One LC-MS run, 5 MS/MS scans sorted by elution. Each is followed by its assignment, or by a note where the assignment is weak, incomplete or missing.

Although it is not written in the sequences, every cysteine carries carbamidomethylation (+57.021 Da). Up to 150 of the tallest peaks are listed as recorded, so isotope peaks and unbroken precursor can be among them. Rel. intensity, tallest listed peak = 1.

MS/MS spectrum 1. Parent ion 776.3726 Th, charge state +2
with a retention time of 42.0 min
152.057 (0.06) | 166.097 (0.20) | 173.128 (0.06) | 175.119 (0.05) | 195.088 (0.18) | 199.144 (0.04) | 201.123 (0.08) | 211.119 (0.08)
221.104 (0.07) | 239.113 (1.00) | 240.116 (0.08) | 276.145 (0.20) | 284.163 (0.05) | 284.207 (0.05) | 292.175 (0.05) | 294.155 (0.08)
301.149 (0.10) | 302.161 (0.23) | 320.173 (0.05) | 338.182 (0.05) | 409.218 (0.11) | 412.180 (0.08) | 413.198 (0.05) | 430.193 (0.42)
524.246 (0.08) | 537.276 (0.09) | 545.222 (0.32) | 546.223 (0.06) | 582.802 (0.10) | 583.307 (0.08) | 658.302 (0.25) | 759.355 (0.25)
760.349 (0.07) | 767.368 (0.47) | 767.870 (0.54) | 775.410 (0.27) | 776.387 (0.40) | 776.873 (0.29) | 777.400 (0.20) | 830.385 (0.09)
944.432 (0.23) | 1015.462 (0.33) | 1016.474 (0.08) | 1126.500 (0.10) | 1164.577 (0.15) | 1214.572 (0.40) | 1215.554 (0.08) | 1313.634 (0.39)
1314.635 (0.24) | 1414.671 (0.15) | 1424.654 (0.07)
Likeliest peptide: HTVAQANATLDEN[Ammonia-loss]GK
Estimated probability: 70%
Peak identities:
239.11  b2
767.87  precursor-NH3++
767.37  precursor-H2O++
430.19  y4
1214.57  y12
1313.63  y13
1015.46  y10
545.22  y5
759.36  y7
658.30  y6
1314.64  y13 13C
944.43  y9
1414.67  y14
409.22  b4
1126.50  y11-NH3
301.15  y3
830.39  y8
537.28  b5
412.18  y4-H2O
1016.47  y10 13C
201.12  internal TV
240.12  b2 13C
211.12  a2
221.10  b2-H2O
173.13  internal TV-CO
546.22  y5 13C
338.18  b3
320.17  b3-H2O

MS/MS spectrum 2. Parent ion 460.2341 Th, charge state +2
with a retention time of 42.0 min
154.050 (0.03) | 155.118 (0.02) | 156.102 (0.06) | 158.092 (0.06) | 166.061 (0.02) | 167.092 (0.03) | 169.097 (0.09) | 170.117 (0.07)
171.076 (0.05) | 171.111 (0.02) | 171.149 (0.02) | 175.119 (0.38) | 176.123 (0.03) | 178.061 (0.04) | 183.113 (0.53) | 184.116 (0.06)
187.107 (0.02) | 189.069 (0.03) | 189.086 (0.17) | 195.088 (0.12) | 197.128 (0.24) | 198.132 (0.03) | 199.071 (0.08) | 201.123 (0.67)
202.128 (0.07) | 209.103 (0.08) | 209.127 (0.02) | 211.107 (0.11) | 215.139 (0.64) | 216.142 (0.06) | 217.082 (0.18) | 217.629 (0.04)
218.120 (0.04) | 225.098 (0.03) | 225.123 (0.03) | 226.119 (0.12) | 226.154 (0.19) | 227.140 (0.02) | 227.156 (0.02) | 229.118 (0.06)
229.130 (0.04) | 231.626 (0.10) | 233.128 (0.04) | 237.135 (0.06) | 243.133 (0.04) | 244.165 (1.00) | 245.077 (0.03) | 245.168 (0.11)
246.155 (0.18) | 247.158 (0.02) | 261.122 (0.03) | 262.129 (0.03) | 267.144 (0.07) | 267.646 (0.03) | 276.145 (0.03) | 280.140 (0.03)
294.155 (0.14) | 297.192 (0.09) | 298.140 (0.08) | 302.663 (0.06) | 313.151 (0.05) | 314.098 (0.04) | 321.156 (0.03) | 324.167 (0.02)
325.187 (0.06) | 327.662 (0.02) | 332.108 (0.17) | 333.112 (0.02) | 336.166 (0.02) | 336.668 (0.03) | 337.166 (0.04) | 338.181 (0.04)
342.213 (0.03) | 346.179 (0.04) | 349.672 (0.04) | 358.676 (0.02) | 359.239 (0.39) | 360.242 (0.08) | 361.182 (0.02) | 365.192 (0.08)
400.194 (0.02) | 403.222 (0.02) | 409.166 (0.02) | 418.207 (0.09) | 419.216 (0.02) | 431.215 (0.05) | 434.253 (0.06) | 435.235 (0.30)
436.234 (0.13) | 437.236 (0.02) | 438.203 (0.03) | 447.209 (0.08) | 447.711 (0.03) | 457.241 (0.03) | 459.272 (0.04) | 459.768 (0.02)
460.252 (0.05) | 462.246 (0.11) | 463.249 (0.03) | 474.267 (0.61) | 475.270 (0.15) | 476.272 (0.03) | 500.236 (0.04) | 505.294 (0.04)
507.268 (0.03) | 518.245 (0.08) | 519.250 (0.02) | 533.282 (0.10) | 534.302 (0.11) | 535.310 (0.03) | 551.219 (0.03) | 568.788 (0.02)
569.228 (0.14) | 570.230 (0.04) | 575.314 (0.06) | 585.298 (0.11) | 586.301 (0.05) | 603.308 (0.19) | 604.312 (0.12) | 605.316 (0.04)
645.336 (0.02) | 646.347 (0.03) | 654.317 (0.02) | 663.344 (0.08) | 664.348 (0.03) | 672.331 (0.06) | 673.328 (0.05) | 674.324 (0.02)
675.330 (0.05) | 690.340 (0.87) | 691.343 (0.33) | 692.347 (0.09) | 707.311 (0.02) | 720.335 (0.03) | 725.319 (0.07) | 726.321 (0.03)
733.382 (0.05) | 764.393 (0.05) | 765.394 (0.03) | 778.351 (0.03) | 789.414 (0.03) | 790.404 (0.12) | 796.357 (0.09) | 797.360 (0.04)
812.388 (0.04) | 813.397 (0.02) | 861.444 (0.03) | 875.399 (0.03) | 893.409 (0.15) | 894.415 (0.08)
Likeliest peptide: EVSEDLAR isolated at M+1
Estimated probability: 99%
Elemental formula: C37H63N11O16; Calculated monoisotopic mass: 917.4454 Da
Peak identities:
690.34  y6
201.12  a2
474.27  y4
359.24  y3
175.12  y1
691.34  y6 13C
603.31  y5
246.16  y2
332.11  internal SED
475.27  y4 13C
604.31  y5 13C
211.11  b2-H2O
585.30  y5-H2O
692.35  y6 13C2
360.24  y3 13C
298.14  b3-H2O
202.13  a2 13C
158.09  y1-NH3
229.12  b2
672.33  y6-H2O
586.30  y5-H2O 13C
229.13  y2-NH3
314.10  internal SED-H2O
605.32  y5 13C2
337.17  y6-H2O++ 13C
336.67  y6-H2O++
457.24  y4-NH3
476.27  y4 13C2
176.12  y1 13C
789.41  y7
342.21  y3-NH3
333.11  internal SED 13C
247.16  y2 13C

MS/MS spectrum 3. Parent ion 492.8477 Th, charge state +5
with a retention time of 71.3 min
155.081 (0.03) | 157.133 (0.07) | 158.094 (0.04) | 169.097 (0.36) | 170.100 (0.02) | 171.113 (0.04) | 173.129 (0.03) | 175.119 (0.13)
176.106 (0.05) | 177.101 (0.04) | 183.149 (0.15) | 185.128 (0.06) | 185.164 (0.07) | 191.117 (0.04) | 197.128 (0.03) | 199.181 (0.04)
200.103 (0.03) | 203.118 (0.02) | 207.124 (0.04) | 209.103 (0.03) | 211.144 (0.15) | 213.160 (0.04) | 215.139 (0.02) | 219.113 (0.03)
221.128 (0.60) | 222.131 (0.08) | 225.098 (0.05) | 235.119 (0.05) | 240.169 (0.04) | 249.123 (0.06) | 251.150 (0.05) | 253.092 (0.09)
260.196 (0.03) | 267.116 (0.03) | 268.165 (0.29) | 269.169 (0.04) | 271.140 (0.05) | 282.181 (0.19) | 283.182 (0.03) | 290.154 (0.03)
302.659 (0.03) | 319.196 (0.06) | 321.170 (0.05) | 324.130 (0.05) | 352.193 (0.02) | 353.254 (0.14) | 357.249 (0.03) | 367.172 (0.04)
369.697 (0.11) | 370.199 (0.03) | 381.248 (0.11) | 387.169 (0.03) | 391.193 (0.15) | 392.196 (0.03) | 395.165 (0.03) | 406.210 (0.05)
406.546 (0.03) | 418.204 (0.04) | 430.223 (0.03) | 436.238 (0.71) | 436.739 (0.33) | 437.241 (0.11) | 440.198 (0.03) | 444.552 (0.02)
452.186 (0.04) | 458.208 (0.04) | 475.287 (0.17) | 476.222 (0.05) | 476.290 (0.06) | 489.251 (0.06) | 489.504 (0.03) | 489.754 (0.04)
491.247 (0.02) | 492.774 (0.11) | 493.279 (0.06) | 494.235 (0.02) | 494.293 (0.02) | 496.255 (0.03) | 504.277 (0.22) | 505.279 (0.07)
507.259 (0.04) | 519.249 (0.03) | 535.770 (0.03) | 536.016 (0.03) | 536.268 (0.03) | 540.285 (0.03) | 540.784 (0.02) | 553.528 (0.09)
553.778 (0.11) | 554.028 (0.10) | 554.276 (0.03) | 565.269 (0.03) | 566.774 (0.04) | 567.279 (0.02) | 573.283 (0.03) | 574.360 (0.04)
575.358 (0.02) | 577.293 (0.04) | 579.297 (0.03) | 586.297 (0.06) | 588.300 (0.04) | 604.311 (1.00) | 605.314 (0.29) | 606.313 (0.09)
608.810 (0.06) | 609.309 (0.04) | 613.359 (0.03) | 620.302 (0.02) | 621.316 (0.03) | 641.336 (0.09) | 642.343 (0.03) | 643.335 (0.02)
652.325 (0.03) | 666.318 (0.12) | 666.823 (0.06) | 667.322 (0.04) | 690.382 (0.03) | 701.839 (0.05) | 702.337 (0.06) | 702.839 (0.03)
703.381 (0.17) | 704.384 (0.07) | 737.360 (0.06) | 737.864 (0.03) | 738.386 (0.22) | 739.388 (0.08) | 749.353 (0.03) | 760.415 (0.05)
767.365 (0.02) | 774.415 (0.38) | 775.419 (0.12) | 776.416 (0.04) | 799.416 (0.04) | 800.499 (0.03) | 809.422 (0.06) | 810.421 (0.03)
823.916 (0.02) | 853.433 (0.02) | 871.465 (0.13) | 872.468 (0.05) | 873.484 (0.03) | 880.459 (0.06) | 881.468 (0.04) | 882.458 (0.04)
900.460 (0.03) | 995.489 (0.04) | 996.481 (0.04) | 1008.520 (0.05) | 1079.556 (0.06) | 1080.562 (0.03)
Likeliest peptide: TFAADHGLTTIDHAQAAPHLSER isolated at M+1
Estimated probability: 99%
Elemental formula: C106H163N33O35; Calculated monoisotopic mass: 2458.1989 Da
Peak identities:
221.13  a2
504.28  y4
738.39  y6
391.19  b4
175.12  y1
666.32  y12++
369.70  y6++
641.34  y5
739.39  y6 13C
222.13  a2 13C
505.28  y4 13C
880.46  y8
666.82  y12++ 13C
809.42  y7
249.12  b2
1079.56  y10
608.81  y11++
321.17  y5++
1008.52  y9
406.21  y11+++
271.14  internal AQA
324.13  internal ADH
158.09  y1-NH3
609.31  y11++ 13C
667.32  y12++ 13C2
452.19  internal DHAQ
881.47  y8 13C
395.17  internal AADH
540.29  y10++
392.20  b4 13C
496.26  y9-NH3++
642.34  y5 13C
370.20  y6++ 13C
1080.56  y10 13C
900.46  y17-NH3++
406.55  y11+++ 13C
810.42  y7 13C
823.92  y15++
444.55  y12+++
540.78  y10++ 13C

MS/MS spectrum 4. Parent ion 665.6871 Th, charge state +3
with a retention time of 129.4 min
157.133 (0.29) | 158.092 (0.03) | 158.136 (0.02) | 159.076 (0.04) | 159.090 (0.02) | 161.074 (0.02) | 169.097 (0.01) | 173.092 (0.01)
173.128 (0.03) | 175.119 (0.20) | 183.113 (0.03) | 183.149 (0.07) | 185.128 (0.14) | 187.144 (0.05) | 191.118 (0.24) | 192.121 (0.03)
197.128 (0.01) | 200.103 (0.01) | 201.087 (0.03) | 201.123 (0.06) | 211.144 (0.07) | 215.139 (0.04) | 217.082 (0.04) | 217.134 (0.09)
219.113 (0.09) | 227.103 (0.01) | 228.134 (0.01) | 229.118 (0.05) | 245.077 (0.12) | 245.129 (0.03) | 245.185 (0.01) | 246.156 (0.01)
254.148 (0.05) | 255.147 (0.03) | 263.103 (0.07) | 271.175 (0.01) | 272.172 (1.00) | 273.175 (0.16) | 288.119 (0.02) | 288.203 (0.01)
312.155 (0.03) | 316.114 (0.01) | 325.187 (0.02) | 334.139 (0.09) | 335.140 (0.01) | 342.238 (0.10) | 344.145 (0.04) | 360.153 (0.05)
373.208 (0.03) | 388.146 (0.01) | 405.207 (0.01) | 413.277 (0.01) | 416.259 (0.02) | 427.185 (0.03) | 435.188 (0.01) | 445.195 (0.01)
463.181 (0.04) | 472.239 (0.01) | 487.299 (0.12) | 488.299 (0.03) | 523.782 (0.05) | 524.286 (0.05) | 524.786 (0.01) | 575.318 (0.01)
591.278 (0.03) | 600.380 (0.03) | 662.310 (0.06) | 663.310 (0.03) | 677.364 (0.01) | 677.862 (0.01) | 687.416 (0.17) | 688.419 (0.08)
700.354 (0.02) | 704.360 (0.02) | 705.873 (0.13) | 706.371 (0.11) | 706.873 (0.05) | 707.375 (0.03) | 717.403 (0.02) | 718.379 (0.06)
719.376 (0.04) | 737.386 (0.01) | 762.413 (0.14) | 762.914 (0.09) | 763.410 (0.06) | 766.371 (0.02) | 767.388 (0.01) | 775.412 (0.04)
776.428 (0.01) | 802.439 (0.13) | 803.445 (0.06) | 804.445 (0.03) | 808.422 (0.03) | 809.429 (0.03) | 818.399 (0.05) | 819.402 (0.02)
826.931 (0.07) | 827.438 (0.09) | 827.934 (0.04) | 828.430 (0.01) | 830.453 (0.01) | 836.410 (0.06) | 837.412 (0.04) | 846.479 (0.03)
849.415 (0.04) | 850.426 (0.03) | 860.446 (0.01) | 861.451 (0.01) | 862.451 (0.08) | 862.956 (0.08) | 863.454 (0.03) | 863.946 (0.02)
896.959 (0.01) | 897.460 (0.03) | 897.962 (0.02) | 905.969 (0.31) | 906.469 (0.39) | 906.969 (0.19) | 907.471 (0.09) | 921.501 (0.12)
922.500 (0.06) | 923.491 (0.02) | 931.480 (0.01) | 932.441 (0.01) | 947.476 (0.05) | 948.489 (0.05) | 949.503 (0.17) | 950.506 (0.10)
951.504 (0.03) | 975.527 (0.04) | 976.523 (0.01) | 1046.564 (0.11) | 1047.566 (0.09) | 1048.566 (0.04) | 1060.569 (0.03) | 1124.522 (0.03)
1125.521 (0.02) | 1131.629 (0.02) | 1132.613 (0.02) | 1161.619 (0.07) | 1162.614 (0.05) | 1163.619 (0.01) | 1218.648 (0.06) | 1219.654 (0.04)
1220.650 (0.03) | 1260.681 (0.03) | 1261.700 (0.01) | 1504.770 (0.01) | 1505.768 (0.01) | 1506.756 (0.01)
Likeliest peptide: unassigned

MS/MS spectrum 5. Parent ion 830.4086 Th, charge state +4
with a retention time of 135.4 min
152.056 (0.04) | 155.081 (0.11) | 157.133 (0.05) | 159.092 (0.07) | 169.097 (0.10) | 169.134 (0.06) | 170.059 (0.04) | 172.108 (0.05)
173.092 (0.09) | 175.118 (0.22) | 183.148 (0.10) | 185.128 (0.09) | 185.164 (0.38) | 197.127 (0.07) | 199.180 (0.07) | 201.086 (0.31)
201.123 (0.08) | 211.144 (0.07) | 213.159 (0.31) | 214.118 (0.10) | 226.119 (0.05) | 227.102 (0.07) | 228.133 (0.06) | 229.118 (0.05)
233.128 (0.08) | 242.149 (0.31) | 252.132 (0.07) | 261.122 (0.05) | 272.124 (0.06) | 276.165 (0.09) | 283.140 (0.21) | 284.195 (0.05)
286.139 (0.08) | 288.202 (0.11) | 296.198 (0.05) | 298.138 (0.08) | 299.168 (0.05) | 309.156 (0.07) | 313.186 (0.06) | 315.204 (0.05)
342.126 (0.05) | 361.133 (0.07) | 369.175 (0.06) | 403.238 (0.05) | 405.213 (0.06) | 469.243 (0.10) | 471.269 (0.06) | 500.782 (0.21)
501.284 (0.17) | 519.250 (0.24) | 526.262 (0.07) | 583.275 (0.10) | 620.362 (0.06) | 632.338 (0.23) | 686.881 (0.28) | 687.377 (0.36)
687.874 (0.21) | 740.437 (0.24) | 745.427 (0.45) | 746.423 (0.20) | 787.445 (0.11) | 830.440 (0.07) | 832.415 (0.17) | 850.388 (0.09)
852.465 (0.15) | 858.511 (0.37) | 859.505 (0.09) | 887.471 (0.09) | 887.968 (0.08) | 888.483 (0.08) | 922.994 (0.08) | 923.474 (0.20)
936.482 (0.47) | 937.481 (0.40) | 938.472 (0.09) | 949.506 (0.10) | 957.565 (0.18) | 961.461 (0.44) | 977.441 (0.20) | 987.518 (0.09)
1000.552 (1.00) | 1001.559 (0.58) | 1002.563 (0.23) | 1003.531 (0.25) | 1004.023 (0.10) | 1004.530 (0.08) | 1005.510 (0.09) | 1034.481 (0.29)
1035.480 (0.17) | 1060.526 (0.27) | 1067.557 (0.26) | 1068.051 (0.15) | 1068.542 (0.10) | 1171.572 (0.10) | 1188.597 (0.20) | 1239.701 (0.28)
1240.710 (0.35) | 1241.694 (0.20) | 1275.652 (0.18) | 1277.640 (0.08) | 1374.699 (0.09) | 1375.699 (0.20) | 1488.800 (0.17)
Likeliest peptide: VLFADDCVGPAAEEAAEALQPGQVLLLENTR + a sodium ion in place of a proton (+21.982 Da) (site open)
Estimated probability: 40%
Peak identities:
745.43  y6
185.16  a2
858.51  y7
1240.71  y11 13C
213.16  b2
1239.70  y11
519.25  y4
632.34  y5
175.12  y1
283.14  internal QPG
977.44  b9
957.57  y8
276.17  y2
987.52  y18++
887.47  y16++
887.97  y16++ 13C
922.99  y17++
620.36  y11++
313.19  internal ALQ
272.12  internal AAE
369.18  internal PAAE
226.12  internal GPA

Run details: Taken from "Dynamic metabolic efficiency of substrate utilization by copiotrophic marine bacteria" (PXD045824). The study covers Alteromonas macleodii and Ruegeria pomeroyi DSS-3. The digesting enzyme was trypsin. Recorded on Orbitrap Fusion.